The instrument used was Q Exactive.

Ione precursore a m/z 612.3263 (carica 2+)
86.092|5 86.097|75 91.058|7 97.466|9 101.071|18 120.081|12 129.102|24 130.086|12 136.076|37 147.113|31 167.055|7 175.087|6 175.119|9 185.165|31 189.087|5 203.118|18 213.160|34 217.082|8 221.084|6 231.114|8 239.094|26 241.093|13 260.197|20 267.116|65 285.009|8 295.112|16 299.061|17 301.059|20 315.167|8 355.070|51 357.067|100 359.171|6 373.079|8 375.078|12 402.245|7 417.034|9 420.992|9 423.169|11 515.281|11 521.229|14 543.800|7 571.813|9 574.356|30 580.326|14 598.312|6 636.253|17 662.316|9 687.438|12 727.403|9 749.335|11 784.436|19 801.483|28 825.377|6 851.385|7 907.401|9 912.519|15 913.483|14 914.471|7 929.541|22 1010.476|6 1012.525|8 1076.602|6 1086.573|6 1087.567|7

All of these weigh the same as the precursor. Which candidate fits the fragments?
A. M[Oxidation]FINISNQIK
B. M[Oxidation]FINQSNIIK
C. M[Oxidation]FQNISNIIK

Choose C, M[Oxidation]FQNISNIIK.

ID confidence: 0.99
Explained peaks: {"imm. L/I": 86.097, "imm. Q": 101.071, "imm. F": 120.081, "y1-H2O": 129.102, "y1-NH3": 130.086, "y1": 147.113, "b2-CH4SO": 231.114, "y2": 260.197, "a2": 267.116, "b2": 295.112, "internal NIS": 315.167, "b3-CH4SO": 359.171, "b3": 423.169, "y5": 574.356, "prec-CH4SO(2+)": 580.326, "y6": 687.438, "y7": 801.483, "y8-NH3": 912.519, "y8": 929.541, "y9": 1076.602}